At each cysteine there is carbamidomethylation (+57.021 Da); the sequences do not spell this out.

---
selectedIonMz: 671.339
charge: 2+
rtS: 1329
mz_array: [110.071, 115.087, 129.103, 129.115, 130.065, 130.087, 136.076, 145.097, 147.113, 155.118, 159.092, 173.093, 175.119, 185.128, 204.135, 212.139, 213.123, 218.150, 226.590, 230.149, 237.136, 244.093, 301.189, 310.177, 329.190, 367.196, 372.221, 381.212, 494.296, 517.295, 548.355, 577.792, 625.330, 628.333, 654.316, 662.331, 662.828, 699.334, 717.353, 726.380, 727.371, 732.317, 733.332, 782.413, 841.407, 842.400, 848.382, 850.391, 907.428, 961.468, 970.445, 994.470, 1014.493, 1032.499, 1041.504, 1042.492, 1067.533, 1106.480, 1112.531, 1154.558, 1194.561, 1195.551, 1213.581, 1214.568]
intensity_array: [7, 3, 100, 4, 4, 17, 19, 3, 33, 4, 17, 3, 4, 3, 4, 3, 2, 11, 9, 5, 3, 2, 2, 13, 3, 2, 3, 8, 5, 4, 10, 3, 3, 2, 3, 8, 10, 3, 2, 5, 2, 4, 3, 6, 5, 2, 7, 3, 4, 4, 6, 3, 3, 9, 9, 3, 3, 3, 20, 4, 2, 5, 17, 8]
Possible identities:
  KTAAEDTMLAYK, probability 0.65
  KTAAEDTMIAYK, probability 0.30
Leucine and isoleucine cannot be told apart here.
Precursor neutral mass: 1340.663 Da
Peaks accounted for for the leading candidate: y1-H2O+ = 129.10 | y1-NH3+ = 130.09 | imm. Y = 136.08 | internal TA-CO = 145.10 | y1+ = 147.11 | internal TA = 173.09 | internal LA = 185.13 | b2-H2O+ = 212.14 | b2-NH3+ = 213.12 | b2+ = 230.15 | b3+ = 301.19 | y2+ = 310.18 | b4+ = 372.22 | y3+ = 381.21 | y4+ = 494.30 | y5+ = 625.33 | parent-H2O++ = 662.33 | parent-NH3++ = 662.83 | b7-H2O+ = 699.33 | b7+ = 717.35 | y6+ = 726.38 | y7+ = 841.41 | b8+ = 848.38 | b9+ = 961.47 | y8+ = 970.45 | b10-H2O+ = 1014.49 | b10+ = 1032.50 | y9+ = 1041.50 | y10+ = 1112.53 | b11+ = 1195.55 | y11+ = 1213.58

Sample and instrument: The material is from Arabidopsis thaliana. The sample: strain: Col-0; genotype: wild type; treatment: 15N metabolic labelling. The peptides come from proteins digested with trypsin. Instrument: Orbitrap Exploris 240, HCD.